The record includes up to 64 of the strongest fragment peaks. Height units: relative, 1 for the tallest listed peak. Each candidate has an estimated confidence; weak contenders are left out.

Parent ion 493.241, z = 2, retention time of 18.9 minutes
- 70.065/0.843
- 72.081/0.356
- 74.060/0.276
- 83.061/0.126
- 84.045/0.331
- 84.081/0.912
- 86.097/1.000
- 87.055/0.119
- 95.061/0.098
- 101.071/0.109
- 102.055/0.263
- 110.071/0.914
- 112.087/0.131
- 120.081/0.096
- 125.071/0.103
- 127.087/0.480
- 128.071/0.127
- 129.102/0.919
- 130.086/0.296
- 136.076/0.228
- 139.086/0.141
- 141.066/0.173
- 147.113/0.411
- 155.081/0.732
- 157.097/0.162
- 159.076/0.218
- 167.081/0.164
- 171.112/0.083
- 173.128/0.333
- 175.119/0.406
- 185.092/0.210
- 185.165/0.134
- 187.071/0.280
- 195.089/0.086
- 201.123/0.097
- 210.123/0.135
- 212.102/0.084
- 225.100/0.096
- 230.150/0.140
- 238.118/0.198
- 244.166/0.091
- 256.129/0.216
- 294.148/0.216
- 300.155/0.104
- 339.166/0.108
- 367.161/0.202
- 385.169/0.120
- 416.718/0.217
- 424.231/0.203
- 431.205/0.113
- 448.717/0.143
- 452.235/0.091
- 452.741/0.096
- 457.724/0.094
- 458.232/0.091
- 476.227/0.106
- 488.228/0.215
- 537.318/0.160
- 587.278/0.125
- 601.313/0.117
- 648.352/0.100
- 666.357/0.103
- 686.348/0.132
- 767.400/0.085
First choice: [Delta:H(2)C(2)]-AGTELGHM[Oxidation]K
Match probability: 55%
Other candidates: something unlisted (45%)
Marked peaks: 70.07 a1 | 74.06 immonium T | 84.05 immonium E-18 | 84.08 immonium K-17 | 86.10 immonium L/I | 102.06 immonium E | 110.07 immonium H | 127.09 a2 | 129.10 y1-18 | 130.09 y1-17 | 147.11 y1 | 155.08 b2 | 230.15 y2-64 | 238.12 b3-18 | 256.13 b3 | 294.15 y2 | 300.16 ELG internal | 367.16 b4-18 | 385.17 b4 | 424.23 y4-64 | 431.21 y3 | 488.23 y4 | 601.31 y5 | 666.36 y6-64 | 767.40 y7-64

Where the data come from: Taxon: Saccharomyces cerevisiae. The study maps sites on the H3K79 methyltransferase Dot1p that are phosphorylated by the MAP kinase Hog1p, using in vitro kinase assays with dead-kinase controls (Hog1p-K52R, Hog1p-D144A) to rule out co-purified kinases. This entry holds one run: Dot1p purified from a yeast hog1 slt2 double-knockout strain. Peptides analysed by nano-LC-MS/MS with HCD on an Orbitrap (Q Exactive). Sample details: material: purified Dot1p protein (gel band). Proteolysis was carried out with trypsin. MS used: Q Exactive HF.